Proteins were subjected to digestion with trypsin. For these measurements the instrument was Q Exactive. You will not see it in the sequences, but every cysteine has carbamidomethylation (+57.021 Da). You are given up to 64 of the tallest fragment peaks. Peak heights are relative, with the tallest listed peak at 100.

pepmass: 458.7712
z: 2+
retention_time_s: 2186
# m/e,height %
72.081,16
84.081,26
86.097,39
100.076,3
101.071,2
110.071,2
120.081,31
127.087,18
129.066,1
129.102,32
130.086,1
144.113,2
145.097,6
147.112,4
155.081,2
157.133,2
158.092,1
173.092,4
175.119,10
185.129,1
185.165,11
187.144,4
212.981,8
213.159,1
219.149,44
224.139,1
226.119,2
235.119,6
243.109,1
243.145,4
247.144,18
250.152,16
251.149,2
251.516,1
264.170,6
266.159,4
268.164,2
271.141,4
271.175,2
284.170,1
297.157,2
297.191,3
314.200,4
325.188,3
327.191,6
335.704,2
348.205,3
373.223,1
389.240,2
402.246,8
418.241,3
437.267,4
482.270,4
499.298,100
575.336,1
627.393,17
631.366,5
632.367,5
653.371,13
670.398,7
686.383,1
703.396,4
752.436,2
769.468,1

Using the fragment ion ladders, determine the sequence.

Precursor (2+) at m/z 458.7712: neutral mass 915.528 Da.

From the C-terminus, the y series, with water plus one proton (19.018) as its origin:
y1 175.119: +156.101 = R
y(n) 402.246: +227.127 = possibly A + R, or L/I + N, or Q + V (order not shown)
y(n) 499.298: +97.052 = P
y(n) 670.398: +171.100 = K(+43.01)
y(n) 769.468: +99.070 = V
From the last y ion to the whole peptide (MH+): 147.07 = F

Here is the b series, read from the N-terminus and starting from a proton (1.007):
b2 247.144: +246.137 = possibly F + V (order not shown)
b3 418.241: +171.097 = K(+43.01)

Putting the steps together: FVK[+43.0058]P<227.127>R. This is not a full sequence.

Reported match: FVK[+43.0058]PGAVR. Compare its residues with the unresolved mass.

227.127 = GAV (calculated 227.127)
The whole peptide comes to 915.529 Da, against 915.528 measured.

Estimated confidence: fairly confident, 90%
Matched peaks: 175.119 [y1], 402.246 [y4], 499.298 [y5], 250.152 [y5^2], 670.398 [y6], 335.704 [y6^2], 769.468 [y7], 247.144 [b2], 418.241 [b3], 158.092 [y1-NH3], 482.270 [y5-NH3], 653.371 [y6-NH3], 327.191 [y6-NH3^2], 752.436 [y7-NH3], 219.149 [a2], 101.071 [GA-CO internal], 127.087 [PG-CO internal], 129.066 [GA internal], 155.081 [PG internal], 226.119 [PGA internal], 271.175 [VK[+43.0058] internal], 325.188 [PGAV internal], 72.081 [imm. V], 120.081 [imm. F]